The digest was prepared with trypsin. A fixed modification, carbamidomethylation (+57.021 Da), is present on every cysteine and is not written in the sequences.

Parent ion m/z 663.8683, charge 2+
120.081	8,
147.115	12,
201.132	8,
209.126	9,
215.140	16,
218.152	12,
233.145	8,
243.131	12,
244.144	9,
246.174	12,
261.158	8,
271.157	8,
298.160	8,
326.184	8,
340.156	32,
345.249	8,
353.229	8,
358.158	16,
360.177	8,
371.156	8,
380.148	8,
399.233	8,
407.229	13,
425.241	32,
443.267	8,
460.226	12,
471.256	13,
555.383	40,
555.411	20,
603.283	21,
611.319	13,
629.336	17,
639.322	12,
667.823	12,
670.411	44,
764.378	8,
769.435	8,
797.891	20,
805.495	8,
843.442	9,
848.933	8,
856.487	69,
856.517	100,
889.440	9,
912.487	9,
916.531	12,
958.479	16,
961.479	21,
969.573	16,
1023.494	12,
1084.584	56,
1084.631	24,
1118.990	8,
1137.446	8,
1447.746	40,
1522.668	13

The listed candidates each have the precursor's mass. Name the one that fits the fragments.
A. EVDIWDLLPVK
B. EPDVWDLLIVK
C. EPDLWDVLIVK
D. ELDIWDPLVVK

Candidate D: ELDIWDPLVVK.

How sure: 0.99
Peak annotations: 147.115 -> y1, 215.140 -> a2, 243.131 -> b2, 340.156 -> b3-H2O, 345.249 -> y3, 358.158 -> b3, 555.383 -> y5, 639.322 -> b5-H2O, 670.411 -> y6, 856.487 -> y7, 969.573 -> y8, 1084.584 -> y9